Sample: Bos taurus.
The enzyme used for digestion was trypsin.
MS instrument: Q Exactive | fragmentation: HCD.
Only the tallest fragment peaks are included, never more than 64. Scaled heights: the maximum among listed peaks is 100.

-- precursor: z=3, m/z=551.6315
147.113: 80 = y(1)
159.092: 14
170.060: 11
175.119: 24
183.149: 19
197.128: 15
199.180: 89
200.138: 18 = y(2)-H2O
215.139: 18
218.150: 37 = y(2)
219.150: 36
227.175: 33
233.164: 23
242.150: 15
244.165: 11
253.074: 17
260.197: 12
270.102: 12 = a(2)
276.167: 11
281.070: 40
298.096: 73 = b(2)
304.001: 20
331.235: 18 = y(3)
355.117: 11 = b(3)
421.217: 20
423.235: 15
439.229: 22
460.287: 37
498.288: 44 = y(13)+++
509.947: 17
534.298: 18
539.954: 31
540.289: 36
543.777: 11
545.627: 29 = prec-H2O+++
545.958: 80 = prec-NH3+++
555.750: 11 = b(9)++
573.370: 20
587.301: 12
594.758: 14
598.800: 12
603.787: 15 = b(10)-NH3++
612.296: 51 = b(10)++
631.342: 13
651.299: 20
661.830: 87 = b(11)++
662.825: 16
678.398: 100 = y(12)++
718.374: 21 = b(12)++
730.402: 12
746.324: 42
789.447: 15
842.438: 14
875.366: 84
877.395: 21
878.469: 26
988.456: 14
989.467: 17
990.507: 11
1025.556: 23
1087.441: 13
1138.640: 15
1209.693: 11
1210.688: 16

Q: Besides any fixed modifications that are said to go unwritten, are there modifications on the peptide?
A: Yes. Present: carbamidomethylation on C1.

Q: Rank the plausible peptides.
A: C[+57.0215]HGLELDRELVLAK (0.99)